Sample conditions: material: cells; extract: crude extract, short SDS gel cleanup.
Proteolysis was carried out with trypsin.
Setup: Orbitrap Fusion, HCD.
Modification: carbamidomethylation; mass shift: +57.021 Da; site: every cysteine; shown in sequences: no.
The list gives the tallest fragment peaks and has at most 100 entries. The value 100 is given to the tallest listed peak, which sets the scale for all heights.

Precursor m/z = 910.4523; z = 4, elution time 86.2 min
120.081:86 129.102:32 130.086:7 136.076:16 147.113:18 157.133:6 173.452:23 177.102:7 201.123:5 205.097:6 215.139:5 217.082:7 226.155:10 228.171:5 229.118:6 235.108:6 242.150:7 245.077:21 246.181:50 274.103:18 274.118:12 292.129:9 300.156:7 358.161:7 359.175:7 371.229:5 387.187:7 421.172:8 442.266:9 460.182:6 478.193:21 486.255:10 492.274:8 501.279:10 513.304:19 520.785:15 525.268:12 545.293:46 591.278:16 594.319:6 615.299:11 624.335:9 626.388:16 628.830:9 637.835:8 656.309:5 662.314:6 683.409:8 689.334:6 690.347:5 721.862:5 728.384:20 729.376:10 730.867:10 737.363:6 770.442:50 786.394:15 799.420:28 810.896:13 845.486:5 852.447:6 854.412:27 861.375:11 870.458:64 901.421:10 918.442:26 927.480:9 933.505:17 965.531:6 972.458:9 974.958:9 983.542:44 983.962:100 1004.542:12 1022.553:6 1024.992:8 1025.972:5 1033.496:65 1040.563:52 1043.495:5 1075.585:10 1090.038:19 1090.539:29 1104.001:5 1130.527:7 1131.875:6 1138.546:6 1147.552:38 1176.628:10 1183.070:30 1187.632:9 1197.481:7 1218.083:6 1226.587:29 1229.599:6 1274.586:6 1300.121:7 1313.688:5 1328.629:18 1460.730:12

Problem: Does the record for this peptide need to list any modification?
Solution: No, none to report.

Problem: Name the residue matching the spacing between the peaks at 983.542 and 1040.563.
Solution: Gap of 57.021 observed, consistent with residue mass 57.021 for glycine (G).

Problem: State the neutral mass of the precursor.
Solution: Neutral mass: 3637.780 Da; formula: (m/z − 1.00728) × 4.

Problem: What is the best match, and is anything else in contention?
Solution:
#1 DEIKELAALGFSADLVMQSFCHTAAYPKPSDVK [confident, 99%]

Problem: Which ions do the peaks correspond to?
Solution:
- imm F, 120.081
- y1-H2O, 129.102
- y1-NH3, 130.086
- imm Y, 136.076
- y1, 147.113
- int GF-CO, 177.102
- int DL-CO, 201.123
- int GF, 205.097
- a2, 217.082
- int PK, 226.155
- y2-H2O, 228.171
- int DL, 229.118
- int FS, 235.108
- int ALG, 242.150
- b2, 245.077
- y2, 246.181
- int SAD, 274.103
- int GFS-H2O, 274.118
- int GFS, 292.129
- int ADL, 300.156
- b3, 358.161
- int VMQ, 359.175
- int EIK, 371.229
- int SADL, 387.187
- int FSAD, 421.172
- int KELA, 442.266
- b4, 486.255
- b9++, 492.274
- b10++, 520.785
- int PKPSD, 525.268
- y5, 545.293
- b11++, 594.319
- b5, 615.299
- int PKPSDV, 624.335
- b12-H2O++, 628.830
- b12++, 637.835
- y17+++, 656.309
- y18+++, 689.334
- b14-H2O++, 721.862
- b6, 728.384
- b14++, 730.867
- y13++, 737.363
- y7, 770.442
- b7, 799.420
- y14++, 810.896
- b8-H2O, 852.447
- y15++, 854.412
- b8, 870.458
- y16++, 918.442
- y8, 933.505
- b9-H2O, 965.531
- y17-H2O++, 974.958
- b9, 983.542
- y17++, 983.962
- y9, 1004.542
- b10-H2O, 1022.553
- y18-NH3++, 1024.992
- y18++, 1033.496
- b10, 1040.563
- y10, 1075.585
- y19++, 1090.038
- y19++ isotope, 1090.539
- b31+++, 1131.875
- y20-H2O++, 1138.546
- y20++, 1147.552
- y11, 1176.628
- y21++, 1183.070
- b11, 1187.632
- y22-NH3++, 1218.083
- y22++, 1226.587
- y23++, 1300.121
- y12, 1313.688
- y24++, 1328.629
- b14, 1460.730

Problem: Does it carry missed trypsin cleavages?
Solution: 1 (after K4).

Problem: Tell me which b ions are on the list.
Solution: b2, b3, b4, b5, b6, b7, b8, b9, b10, b11, b12, b14 and b31.

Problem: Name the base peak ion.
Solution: It is y17++ at m/z 983.962: the last 17 residues (MQSFCHTAAYPKPSDVK), charge 2+.